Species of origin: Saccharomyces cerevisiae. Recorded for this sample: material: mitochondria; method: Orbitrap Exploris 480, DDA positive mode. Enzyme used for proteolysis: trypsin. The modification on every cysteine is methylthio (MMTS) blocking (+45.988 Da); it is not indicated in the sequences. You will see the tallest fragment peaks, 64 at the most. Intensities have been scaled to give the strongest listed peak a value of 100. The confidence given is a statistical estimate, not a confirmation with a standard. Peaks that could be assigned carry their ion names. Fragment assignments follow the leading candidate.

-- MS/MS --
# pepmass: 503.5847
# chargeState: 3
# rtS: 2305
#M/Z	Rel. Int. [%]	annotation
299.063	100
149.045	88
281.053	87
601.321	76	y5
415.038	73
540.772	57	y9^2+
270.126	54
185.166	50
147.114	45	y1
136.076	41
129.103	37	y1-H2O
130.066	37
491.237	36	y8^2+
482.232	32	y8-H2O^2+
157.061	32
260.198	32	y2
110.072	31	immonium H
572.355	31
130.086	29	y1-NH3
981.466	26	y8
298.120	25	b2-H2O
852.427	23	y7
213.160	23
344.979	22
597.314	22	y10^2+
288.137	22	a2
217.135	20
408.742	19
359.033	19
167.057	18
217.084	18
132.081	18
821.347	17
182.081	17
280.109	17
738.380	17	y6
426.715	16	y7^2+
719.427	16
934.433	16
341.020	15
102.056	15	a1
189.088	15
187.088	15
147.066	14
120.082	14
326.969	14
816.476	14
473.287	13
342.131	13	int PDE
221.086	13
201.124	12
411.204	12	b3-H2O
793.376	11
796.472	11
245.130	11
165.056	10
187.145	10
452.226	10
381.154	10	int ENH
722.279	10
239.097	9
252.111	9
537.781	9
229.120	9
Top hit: EWLVENHPDELK 0.99
Modified residues: none
Formula: C68H101N17O22
Explained intensity: 35%
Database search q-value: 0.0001
Organism: Saccharomyces cerevisiae
Observed mass: 1507.732 Da